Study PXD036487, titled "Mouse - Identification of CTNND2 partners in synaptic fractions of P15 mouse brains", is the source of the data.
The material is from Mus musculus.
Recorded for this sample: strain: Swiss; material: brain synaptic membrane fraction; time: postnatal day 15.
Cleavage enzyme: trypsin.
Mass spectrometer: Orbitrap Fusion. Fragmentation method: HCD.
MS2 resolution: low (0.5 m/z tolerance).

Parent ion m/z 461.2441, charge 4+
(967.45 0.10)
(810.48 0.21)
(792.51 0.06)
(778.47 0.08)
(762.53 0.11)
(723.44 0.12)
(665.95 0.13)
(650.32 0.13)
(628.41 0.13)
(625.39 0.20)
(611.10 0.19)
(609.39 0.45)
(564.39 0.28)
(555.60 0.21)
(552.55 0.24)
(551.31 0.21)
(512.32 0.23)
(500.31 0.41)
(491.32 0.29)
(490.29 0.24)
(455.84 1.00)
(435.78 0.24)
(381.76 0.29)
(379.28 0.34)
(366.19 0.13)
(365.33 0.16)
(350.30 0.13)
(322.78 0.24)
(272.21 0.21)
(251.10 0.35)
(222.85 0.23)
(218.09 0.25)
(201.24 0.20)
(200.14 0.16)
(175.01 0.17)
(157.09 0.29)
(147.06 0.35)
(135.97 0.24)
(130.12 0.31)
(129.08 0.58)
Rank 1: LHNKETEEVHLFFAK
Match probability: 0.99
Modified residues: none
Error: +0.1 ppm
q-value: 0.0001
Protein: Rho guanine nucleotide exchange factor 9 (Arhgef9, Q3UTH8)
Position in protein: 394-408
Species: Mus musculus
Precursor neutral mass: 1840.947 Da
Residues whose order the peaks leave open: L1-H2, N3-E5
Peak labels: y1-H2O+ = 129.08, y1+ = 147.06, y2-H2O+ = 200.14, y2+ = 218.09, b2+ = 251.10, y3+ or b3+ = 365.33, y6++ = 381.76, b8++ = 491.32, y4+ = 512.32, y9-H2O++ = 551.31, b10++ = 609.39, y10++ = 611.10, y5+ = 625.39, b11++ = 665.95, b6+ = 723.44, y6+ = 762.53